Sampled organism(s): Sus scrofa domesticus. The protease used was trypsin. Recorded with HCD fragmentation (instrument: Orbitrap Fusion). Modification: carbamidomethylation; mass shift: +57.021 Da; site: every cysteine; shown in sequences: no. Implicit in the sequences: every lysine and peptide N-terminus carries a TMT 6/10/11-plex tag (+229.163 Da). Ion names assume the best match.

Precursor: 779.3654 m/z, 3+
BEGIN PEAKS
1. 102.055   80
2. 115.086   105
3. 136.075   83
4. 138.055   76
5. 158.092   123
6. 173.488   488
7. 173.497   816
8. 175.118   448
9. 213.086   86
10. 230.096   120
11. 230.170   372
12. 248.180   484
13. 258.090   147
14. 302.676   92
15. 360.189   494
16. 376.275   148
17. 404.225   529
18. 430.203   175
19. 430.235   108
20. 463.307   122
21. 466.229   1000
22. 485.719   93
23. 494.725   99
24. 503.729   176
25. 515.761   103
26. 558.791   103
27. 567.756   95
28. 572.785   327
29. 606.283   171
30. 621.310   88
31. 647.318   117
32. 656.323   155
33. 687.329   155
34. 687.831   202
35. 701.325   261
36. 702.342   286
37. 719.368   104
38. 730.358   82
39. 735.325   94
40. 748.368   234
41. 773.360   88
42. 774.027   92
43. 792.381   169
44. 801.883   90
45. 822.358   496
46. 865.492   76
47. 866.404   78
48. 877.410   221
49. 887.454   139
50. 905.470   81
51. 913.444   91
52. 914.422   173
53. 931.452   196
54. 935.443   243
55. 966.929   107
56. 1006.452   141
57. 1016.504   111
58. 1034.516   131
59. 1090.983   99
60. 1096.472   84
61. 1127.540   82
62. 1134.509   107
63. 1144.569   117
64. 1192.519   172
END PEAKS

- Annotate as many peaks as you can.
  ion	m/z
y1 +R	175.118
y4 +ASA	404.225
y6 +SD	606.283
y7 +E	735.325
y8 +S	822.358
y9 +L	935.443
y11 +PC	1192.519
b3²⁺ +SMR	302.676
b4 +D	719.368
b4²⁺	360.189
b6 +PD	931.452
b6²⁺	466.229
b7²⁺ +V	515.761
b8 +N	1144.569
b8²⁺	572.785
b9²⁺ +P	621.310
b10²⁺ +C	701.325
b15²⁺	966.929
y1-NH3	158.092
b2-H2O	430.235
b4-NH3	702.342
b6-H2O	913.444
b6-NH3	914.422
b8-NH3	1127.540
b12-H2O²⁺	792.381
precursor-H2O³⁺	773.360
int. DP	213.086
int. PC-CO	230.096
int. PC	258.090
immonium E	102.055
intact tag	230.170

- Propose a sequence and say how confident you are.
  SMRDPDVNPCLSESDASAR
Estimated confidence: almost certain
Competing matches: none in contention